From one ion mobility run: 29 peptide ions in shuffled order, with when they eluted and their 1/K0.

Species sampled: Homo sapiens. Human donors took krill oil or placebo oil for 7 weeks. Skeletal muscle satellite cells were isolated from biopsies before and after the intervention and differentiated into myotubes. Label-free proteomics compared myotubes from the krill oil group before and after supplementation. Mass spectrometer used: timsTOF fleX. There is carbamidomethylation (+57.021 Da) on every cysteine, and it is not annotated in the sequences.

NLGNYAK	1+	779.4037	8.3	1.160
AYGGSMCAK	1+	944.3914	7.7	1.262
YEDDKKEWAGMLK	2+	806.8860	18.7	0.942
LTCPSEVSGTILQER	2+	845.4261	27.3	0.969
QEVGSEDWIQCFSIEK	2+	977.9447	41.2	1.041
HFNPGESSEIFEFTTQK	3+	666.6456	31.1	0.877
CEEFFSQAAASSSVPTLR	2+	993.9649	33.9	1.046
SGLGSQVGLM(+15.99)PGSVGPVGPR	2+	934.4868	30.8	1.012
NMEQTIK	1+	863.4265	8.5	1.239
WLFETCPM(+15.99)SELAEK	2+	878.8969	35.3	0.988
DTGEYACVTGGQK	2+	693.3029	12.9	0.871
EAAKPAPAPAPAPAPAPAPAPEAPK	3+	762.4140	18.2	0.968
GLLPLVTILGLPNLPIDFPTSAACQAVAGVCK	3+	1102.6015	65.4	1.041
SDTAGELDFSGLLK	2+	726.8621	41.5	0.904
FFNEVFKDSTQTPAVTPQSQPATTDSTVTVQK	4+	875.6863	32.3	0.997
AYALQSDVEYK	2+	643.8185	19.7	0.893
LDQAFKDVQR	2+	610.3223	12.5	0.872
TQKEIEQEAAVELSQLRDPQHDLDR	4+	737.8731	30.9	0.875
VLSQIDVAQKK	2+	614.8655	13.3	0.888
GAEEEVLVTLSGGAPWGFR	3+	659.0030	52.9	0.858
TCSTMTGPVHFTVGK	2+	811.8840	22.0	0.974
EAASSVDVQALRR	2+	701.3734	15.3	0.934
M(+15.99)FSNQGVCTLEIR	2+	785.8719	25.6	0.940
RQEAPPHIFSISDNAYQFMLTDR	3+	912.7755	40.0	0.914
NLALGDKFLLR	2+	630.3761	31.2	0.902
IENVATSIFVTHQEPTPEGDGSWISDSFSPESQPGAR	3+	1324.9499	44.6	1.050
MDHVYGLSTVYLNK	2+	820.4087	27.5	0.979
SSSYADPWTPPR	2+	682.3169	22.7	0.883
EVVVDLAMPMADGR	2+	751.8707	38.2	0.923